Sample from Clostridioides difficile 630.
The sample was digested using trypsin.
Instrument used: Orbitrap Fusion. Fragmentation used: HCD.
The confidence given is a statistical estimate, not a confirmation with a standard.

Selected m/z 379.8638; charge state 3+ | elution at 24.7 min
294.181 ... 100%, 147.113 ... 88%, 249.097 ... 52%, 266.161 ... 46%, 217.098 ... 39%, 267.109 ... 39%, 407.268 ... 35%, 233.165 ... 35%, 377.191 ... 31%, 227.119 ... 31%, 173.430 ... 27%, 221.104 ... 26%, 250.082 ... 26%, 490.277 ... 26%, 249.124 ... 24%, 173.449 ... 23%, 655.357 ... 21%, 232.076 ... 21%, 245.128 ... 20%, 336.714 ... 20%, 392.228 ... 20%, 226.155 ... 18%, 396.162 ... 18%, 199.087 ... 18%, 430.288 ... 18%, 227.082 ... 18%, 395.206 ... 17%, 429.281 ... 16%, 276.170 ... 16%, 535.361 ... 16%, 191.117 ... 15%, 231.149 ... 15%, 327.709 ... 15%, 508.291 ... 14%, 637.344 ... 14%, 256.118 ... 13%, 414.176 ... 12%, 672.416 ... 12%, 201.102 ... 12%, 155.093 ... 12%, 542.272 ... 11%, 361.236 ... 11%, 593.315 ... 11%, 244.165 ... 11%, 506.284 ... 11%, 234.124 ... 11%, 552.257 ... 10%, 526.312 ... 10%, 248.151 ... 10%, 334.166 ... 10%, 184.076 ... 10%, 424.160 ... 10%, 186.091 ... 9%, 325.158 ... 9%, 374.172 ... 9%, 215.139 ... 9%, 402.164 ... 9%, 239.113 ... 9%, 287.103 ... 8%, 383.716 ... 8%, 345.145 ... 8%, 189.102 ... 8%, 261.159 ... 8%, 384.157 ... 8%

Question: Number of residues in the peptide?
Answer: 8 residues long.

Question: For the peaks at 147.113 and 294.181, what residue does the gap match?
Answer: Gap 147.068: phenylalanine (F), residue mass 147.068.

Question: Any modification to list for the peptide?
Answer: The answer is yes: acetylation on the N-terminus and oxidation on M1.

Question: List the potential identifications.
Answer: (ac)-M(ox)FEHKIFK
Confidence in the match: 0.99

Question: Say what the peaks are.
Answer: 147.113 = y1, 276.170 = y2-H2O, 294.181 = y2, 336.714 = y5^2+, 377.191 = int EHK-H2O, 392.228 = y6-H2O^2+, 395.206 = int EHK, 402.164 = b3-CH4SO, 407.268 = y3, 414.176 = int FEH, 508.291 = int EHKI, 526.312 = int HKIF, 535.361 = y4, 542.272 = int FEHK, 672.416 = y5